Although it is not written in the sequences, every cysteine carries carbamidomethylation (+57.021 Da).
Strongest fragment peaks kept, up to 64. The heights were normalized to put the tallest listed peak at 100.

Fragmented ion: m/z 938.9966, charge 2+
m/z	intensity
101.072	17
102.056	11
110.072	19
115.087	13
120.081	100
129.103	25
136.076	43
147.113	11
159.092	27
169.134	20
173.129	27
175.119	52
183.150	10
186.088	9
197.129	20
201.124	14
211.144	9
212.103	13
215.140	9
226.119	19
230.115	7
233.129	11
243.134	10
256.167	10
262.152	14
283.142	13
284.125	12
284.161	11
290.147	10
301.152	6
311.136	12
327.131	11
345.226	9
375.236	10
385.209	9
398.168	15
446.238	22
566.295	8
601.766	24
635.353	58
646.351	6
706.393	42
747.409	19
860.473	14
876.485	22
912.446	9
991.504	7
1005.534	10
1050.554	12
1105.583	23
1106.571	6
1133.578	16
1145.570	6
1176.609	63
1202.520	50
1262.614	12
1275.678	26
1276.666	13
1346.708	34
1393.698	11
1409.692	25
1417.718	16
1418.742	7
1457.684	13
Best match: STISAAAVANMLTTVGVDR
Certainty: confident, 98%
Alternatives: none close
Calculated mass: 1875.9724 Da
Precursor mass error: +3.3 ppm
Protein match: ribose-phosphate diphosphokinase (Tb05.26K5.180, Q57ZX2)
Protein positions: 160-178
Species: Trypanosoma brucei
Measured neutral mass: 1875.979 Da
Identified fragments: 1176.609 -> y11; 175.119 -> y1; 1346.708 -> y13; 1275.678 -> y12; 1105.583 -> y10; 446.238 -> y4; 747.409 -> y7; 860.473 -> y8; 212.103 -> int(SAA-18); 284.161 -> b3-18; 290.147 -> y2; 256.167 -> int(VGV); 230.115 -> int(SAA); 646.351 -> y6; 301.152 -> int(SAAA)

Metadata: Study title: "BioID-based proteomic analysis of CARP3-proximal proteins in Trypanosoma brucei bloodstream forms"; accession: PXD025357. The specimen is from Trypanosoma brucei. Sample conditions: material: cells; time: bloodstream form. Proteolytic enzyme: trypsin. The spectra were recorded on Q Exactive. Where isotope peaks gave a fragment's charge, it was converted to its singly charged m/z.